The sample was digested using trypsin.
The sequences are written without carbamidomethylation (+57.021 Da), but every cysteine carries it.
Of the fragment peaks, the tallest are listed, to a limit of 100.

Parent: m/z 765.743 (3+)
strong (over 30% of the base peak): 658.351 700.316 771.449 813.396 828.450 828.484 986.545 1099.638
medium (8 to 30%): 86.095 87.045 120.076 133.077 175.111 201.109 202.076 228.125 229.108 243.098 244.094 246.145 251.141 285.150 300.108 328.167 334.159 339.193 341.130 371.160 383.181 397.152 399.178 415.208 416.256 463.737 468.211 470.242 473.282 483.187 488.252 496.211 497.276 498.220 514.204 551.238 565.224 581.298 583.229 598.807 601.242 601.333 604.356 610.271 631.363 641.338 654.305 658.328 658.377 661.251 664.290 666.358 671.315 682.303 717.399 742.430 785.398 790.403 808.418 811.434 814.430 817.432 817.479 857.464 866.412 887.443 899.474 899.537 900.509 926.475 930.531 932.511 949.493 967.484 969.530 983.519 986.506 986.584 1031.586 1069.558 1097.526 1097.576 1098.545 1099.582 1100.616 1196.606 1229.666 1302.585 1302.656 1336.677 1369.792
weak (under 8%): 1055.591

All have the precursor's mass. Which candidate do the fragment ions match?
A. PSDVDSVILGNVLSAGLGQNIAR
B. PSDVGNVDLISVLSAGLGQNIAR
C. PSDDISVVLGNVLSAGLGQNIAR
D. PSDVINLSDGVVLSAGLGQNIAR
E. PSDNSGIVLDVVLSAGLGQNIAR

The answer is A. Matches among the b and y ions: 15 for A, 10 for B, 13 for C, 10 for D and 10 for E.

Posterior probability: 0.99
Fragment assignments: 86.10 [imm. L/I] | 473.28 [y_4] | 496.21 [b_5-H2O] | 583.23 [b_6-H2O] | 601.24 [b_6] | 601.33 [y_5] | 641.34 [y_6-NH3] | 658.35 [y_6] | 682.30 [b_7-H2O] | 700.32 [b_7] | 771.45 [y_7] | 785.40 [a_8] | 811.43 [y_8-NH3] | 813.40 [b_8] | 828.48 [y_8] | 926.48 [b_9] | 969.53 [y_10-NH3] | 983.52 [b_10] | 986.55 [y_10] | 1097.53 [b_11] | 1099.58 [y_22 2+] | 1099.64 [y_11] | 1196.61 [b_12]